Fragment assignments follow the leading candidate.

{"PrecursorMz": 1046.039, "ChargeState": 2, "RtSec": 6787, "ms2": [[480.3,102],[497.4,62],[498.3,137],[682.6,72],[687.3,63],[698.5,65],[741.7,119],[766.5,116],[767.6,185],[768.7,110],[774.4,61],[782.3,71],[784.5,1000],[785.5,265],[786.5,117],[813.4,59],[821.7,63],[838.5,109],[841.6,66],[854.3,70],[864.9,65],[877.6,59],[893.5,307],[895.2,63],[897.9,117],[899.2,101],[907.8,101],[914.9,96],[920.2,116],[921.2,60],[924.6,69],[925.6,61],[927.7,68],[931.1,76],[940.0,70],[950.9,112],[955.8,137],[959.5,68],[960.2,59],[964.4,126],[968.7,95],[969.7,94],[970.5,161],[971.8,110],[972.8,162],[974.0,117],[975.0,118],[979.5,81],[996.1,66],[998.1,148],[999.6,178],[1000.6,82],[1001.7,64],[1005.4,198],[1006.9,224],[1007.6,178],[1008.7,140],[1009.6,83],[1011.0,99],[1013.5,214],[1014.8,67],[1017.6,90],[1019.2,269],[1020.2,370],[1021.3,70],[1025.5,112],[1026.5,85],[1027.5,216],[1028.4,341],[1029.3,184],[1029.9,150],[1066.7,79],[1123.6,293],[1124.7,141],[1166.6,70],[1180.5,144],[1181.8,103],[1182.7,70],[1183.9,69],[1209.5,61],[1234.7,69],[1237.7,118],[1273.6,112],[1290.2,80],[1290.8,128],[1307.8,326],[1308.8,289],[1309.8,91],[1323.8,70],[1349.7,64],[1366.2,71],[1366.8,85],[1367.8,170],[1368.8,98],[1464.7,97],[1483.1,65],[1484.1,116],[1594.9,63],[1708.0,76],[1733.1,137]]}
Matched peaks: {"y6": 687.3, "y7 +P": 784.5, "y10 +PGK": 1066.7, "y11 +G": 1123.6, "y12 +N": 1237.7, "y13 +E": 1366.8, "y14++ +D": 741.7, "y15 +I": 1594.9, "y16 +I": 1708.0, "y19++ +NVL": 1017.6, "b5": 497.4, "b9": 968.7, "b10 +G": 1025.5, "b13 +PGK": 1307.8, "y7-H2O": 766.5, "y13-NH3": 1349.7, "y14-NH3": 1464.7, "b5-NH3": 480.3, "b10-H2O": 1007.6, "b13-NH3": 1290.8, "y7 isotope": 785.5, "b10-H2O isotope": 1008.7, "b10 isotope": 1026.5, "y11 isotope": 1124.7, "b13 isotope": 1308.8}
Best hit: GNVLIIDENGPGKPPDDNVK
Confidence: very strong, 99%
Modifications: none | Intensity explained: 33% | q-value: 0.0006 | Protein: VWFD domain-containing protein (A0A516EZ43) | Location: 129-148 | Neutral mass: 2090.063 Da | Order not shown by the fragments: N2-L4, P11-K13, P15-K20

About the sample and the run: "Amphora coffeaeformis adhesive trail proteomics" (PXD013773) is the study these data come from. Organism of origin: Amphora coffeiformis. Recorded for this sample: material: adhesive trail material. The protein sample was treated with trypsin for digestion. The data were collected using CID fragmentation. Fragment tolerance: 0.5 m/z.